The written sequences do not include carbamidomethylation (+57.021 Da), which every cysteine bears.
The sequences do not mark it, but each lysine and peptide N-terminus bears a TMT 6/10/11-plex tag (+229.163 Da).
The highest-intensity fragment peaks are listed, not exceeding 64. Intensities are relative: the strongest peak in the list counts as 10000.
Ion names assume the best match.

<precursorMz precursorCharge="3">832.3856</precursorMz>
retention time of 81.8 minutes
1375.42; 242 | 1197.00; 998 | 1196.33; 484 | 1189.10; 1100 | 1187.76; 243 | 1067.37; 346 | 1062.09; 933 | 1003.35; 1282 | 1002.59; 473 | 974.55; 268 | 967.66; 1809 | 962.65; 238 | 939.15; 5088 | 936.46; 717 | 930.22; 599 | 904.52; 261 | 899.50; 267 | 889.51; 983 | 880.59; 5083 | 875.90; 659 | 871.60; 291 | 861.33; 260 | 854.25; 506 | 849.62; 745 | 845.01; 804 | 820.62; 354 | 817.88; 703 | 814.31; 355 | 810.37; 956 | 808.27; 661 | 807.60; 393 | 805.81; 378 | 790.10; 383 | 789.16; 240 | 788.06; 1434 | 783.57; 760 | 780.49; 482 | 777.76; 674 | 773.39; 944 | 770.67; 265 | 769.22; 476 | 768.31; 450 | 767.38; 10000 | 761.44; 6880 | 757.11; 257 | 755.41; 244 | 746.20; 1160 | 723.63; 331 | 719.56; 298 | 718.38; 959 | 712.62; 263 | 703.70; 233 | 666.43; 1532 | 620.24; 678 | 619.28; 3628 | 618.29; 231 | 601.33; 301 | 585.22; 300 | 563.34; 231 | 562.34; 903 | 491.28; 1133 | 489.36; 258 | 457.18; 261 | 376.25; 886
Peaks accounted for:
mz,ion
376.25,y1
491.28,y2
562.34,y3
563.34,y3 isotope
601.33,y4-18
619.28,y4
620.24,y4 isotope
718.38,y5
719.56,y5 isotope
746.20,b10^2+
761.44,b11-98^2+
810.37,b11^2+
845.01,b12-18^2+
880.59,b13-18^2+
889.51,b13^2+
904.52,b6-98
939.15,b14^2+
967.66,b15^2+
1002.59,b6
1003.35,b16^2+ or y16-18^2+
Call: LES[+79.9663]LYSDEEDESAVGADK (confidence 0.55); else LESLYS[+79.9663]DEEDESAVGADK (confidence 0.25); else LESLY[+79.9663]SDEEDESAVGADK (confidence 0.05)
Positional isomers that this scan does not fully resolve.
From protein: Solute carrier family 12 member 4 (SLC12A4, Q9UP95) | Position in protein: 962-979

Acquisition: Species sampled: Homo sapiens. The sample: strain: HEK293T; material: cells; extract: phosphopeptide enrichment (Fe-NTA); fraction: 3. Protease for the digest: trypsin. Fragmentation was carried out by CID, with Orbitrap Fusion Lumos as the instrument. Low-resolution MS/MS; allow 0.5 m/z on fragment masses.